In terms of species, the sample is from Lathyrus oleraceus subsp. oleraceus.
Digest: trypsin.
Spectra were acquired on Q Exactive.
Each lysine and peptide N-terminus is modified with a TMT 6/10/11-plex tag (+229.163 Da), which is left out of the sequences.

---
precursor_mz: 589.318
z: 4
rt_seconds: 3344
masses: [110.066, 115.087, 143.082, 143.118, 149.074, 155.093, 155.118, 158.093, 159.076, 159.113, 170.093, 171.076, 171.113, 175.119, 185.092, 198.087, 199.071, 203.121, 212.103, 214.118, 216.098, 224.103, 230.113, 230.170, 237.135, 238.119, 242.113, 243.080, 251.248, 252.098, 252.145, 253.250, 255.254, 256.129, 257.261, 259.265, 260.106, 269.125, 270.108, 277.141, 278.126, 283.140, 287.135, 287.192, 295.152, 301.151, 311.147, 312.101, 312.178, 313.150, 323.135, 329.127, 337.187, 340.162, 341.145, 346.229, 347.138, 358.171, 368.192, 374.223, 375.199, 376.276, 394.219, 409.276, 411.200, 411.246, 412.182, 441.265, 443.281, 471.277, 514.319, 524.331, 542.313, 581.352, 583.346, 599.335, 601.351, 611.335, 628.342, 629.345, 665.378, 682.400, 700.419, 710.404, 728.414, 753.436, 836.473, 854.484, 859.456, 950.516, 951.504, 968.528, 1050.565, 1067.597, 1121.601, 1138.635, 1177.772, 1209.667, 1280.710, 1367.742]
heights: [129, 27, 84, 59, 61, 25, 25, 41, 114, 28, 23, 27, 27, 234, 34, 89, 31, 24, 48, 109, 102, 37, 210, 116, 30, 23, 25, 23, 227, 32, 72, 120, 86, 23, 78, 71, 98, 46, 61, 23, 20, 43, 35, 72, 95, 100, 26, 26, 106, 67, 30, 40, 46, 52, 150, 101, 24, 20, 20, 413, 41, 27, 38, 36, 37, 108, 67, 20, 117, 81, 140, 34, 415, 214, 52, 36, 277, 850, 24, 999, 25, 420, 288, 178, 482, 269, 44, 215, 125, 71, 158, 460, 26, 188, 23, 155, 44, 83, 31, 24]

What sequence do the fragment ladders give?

The neutral mass of the precursor (m/z 589.318, 4+) is 2353.243 Da.

Reading from the C-terminal end, the y series starts at water plus a proton (19.018):
y1 175.119: +156.101 = R
y2 312.178: +137.059 = H
y3 411.246: +99.068 = V
y4 524.331: +113.085 = L/I
y5 581.352: +57.021 = G
y6 682.400: +101.048 = T
y7 753.436: +71.036 = A
y8 854.484: +101.048 = T
y9 968.528: +114.044 = N
y10 1067.597: +99.069 = V
y11 1138.635: +71.038 = A
y12 1209.667: +71.032 = A
y13 1280.710: +71.043 = A
y14 1367.742: +87.032 = S
Step from the last y ion to MH+: 986.51 = a gap, left open

b series, read from the N-terminus, beginning at a proton (1.007):
b1 287.192: +286.185 = G with the terminal +229.16
b2 374.223: +87.031 = S
b3 471.277: +97.054 = P
b4 542.313: +71.036 = A
b5 629.345: +87.032 = S
b6 728.414: +99.069 = V
b7 859.456: +131.042 = M

Across the two ladders, b 859.456 to the complement of y 1367.742: 128.06 = Q

The spectrum matches GSPASVMQSAAAVNTATGLVHR, whose calculated mass is 2353.238 Da. The mass differences alone cannot distinguish L from I.

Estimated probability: 0.99
Fragment assignments:
ion	m/z
y1	175.119
y2	312.178
y3	411.246
y4	524.331
y5	581.352
y6	682.400
y7	753.436
y8	854.484
y9	968.528
y10	1067.597
y11	1138.635
y12	1209.667
y13	1280.710
y14	1367.742
b1	287.192
b2	374.223
b3	471.277
b4	542.313
b5	629.345
b6	728.414
b7	859.456
y1-NH3	158.093
y2-NH3	295.152
y3-NH3	394.219
y6-NH3	665.378
y8-H2O	836.473
y9-H2O	950.516
y9-NH3	951.504
y10-NH3	1050.565
y11-NH3	1121.601
b5-H2O	611.335
b6-H2O	710.404
a2	346.229
a3	443.281
a4	514.319
a5	601.351
a6	700.419
int. AA-CO	115.087
int. AA	143.082
int. AV-CO	143.118
int. AS	159.076
int. AV	171.113
int. SP	185.092
int. QS-H2O	198.087
int. SAA-H2O	212.103
int. VN	214.118
int. QS	216.098
int. SAA	230.113
int. VH	237.135
int. SPA-H2O	238.119
int. SPA	256.129
int. MQ	260.106
int. QSA-H2O	269.125
int. QSA	287.135
int. SAAA	301.151
int. MQS-H2O	329.127
int. MQS	347.138
int. QSAA	358.171
cleaved tag	230.170